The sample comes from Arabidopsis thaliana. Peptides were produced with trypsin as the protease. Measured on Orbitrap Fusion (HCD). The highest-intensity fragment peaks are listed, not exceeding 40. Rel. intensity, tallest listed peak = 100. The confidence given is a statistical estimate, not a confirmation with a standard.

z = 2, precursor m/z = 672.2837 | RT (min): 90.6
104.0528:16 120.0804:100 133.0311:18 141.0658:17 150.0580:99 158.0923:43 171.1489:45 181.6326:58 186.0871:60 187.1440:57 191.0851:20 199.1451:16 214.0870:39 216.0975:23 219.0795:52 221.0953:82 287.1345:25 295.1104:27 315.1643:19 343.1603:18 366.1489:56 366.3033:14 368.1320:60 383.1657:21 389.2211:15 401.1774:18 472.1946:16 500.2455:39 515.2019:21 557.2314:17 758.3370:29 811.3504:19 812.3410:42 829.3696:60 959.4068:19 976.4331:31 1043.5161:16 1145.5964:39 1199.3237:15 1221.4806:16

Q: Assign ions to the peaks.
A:
150.0580,y1
221.0953,y2
368.1320,y3
515.2019,y4
186.0871,b2
287.1345,b3
401.1774,b4
500.2455,b5
758.3370,b7
829.3696,b8
976.4331,b9
383.1657,b4-H2O
811.3504,b8-H2O
812.3410,b8-NH3
959.4068,b9-NH3
158.0923,a2
191.0851,M(+15.99)A-CO internal
216.0975,TN internal
219.0795,M(+15.99)A internal
295.1104,FM(+15.99) internal
315.1643,TNV internal
343.1603,NVE internal
366.1489,AFM(+15.99) internal
104.0528,M immonium
120.0804,F immonium

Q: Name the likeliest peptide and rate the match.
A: NATNVEEAFM(+15.99)AM
Estimated probability: 0.99

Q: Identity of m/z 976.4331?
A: Identity of m/z 976.4331: b9 - the first 9 residues (NATNVEEAF), charge 1+.

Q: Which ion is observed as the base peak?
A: It is F immonium at m/z 120.0804: the immonium ion of phenylalanine.